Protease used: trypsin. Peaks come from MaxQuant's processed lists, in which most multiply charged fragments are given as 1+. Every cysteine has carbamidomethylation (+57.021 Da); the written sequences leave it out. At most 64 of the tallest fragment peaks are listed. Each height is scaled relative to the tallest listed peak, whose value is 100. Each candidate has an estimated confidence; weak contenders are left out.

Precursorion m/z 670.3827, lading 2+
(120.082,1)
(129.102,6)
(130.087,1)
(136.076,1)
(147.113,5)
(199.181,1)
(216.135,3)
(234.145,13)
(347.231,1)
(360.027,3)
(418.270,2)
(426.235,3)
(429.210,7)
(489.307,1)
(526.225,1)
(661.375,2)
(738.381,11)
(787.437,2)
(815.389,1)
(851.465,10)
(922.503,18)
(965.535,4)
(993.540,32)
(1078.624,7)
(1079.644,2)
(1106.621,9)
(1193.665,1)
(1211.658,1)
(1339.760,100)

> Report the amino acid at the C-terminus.
That is lysine (K).

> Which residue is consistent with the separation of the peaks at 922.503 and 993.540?
A gap of 71.037 fits alanine (A), residue mass 71.037.

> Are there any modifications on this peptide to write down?
Yes. To be listed: cyclisation to pyroglutamate on the N-terminus.

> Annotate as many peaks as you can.
y1 +K (147.113); y2 +S (234.145); y3 +I (347.231); y4 +A (418.270); y5 +A (489.307); b4 (526.225); b6 +VL (738.381); b7 +I (851.465); b7^2 (426.235); b8 +A (922.503); b9 +A (993.540); b10 +I (1106.621); b11 +S (1193.665); y1-18 (129.102); y1-17 (130.087); y2-18 (216.135); a10 (1078.624); precursor-18^2 (661.375); precursor (1339.760)

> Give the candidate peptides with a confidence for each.
[Gln->pyro-Glu]-QREEVLIAAISK (confident, 99%)

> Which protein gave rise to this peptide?
Uncharacterized protein LOC113499402 (LOC113499402, A0A7E5W4Y8, Trichoplusia ni), residues 238 to 249.

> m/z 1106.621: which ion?
The identity of the m/z 1106.621 peak is b10: the first 10 residues (QREEVLIAAI), charge 1+.